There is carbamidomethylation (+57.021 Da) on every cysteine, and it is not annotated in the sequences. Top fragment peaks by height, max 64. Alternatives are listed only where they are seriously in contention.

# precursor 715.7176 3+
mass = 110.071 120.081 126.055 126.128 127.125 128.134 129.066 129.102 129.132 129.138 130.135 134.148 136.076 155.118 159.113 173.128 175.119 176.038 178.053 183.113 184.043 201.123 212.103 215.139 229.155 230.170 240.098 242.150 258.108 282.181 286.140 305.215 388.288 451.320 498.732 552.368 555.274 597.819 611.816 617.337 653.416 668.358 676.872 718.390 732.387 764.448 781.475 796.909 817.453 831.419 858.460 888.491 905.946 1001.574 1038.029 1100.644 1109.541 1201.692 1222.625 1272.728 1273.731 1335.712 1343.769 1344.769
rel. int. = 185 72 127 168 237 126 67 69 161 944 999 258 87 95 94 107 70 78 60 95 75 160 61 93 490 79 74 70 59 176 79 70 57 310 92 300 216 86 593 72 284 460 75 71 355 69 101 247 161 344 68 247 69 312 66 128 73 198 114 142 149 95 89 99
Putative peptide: ISVMGGEQAATVLATVARDQK
Confidence in the match: 0.90
Precursor mass error: +2.3 ppm
Matched intensity: 19%
Source protein: Methylcrotonoyl-CoA carboxylase beta chain, mitochondrial (Mccc2, Q3ULD5)
Location: 470-490
Residues the ladder does not order: I1-S2, V3-Q8, T15-V16, A17-K21
Labelled peaks:
| m/z | ion |
|---|---|
| 617.34 | y5 |
| 817.45 | y7 |
| 888.49 | y8 |
| 1001.57 | y9 |
| 1100.64 | y10 |
| 1201.69 | y11 |
| 1272.73 | y12 |
| 1343.77 | y13 |
| 201.12 | b2 |
| 129.10 | y1-H2O |
| 183.11 | b2-H2O |
| 282.18 | b3-H2O |
| 173.13 | a2 |
| 1273.73 | y12+i |
| 1344.77 | y13+i |

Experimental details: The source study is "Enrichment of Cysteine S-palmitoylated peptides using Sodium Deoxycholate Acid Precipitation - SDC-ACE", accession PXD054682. The study's record names Acyrthosiphon pisum and Mus musculus. Conditions of this sample: material: tissue membrane protein fraction (pooled TMT mix of six tissues); tmt channels: kidney, heart, brain, liver, brown adipose tissue, white adipose tissue (2 replicates each), tissue mixture; extract: SDC-ACE enriched de-palmitoylated peptides; method: TMTpro labelling, high pH RP fractionation, Orbitrap Exploris 480, HCD; fraction: high pH fraction 03. Protease: trypsin. Fragmented by HCD.